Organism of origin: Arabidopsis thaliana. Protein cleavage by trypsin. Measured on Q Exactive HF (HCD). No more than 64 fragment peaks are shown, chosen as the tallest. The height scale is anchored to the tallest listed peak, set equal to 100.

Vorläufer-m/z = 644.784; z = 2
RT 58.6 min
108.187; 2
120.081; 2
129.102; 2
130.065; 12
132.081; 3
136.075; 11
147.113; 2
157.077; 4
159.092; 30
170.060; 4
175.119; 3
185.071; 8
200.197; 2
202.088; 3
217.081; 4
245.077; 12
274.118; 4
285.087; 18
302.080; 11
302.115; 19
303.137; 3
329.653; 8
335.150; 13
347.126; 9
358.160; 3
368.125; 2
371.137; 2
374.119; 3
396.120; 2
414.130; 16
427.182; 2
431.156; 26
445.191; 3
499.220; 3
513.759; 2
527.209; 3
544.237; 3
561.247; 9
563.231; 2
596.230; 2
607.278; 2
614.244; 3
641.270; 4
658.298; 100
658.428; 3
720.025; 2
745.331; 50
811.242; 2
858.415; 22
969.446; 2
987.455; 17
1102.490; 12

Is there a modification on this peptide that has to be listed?
Yes, the peptide carries carbamidomethylation on C9.

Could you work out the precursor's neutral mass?
From (m/z − 1.00728) × 2 we get 1287.553 Da.

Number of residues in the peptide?
A total of 10 residues.

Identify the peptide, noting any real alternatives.
- WDELSPPEC(cam)R: very high

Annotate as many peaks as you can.
175.119 → y1 +R
335.150 → y2 +C(cam)
561.247 → y4 +PE
658.298 → y5 +P
329.653 → y5^2
745.331 → y6 +S
858.415 → y7 +L
987.455 → y8 +E
1102.490 → y9 +D
302.115 → b2 +WD
431.156 → b3 +E
544.237 → b4 +L
641.270 → y5-NH3
969.446 → y8-H2O
274.118 → a2
217.081 → int(DE-CO)
245.077 → int(DE)
358.160 → int(DEL)
445.191 → int(DELS)
159.092 → immonium W

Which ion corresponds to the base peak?
Peak m/z 658.298 -> y5: the last 5 residues (PPECR), charge 1+.

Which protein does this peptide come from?
Protein HASTY 1 (HST1, Q0WP44), residues 78 to 87 (not unique: other genes encoding it, 4).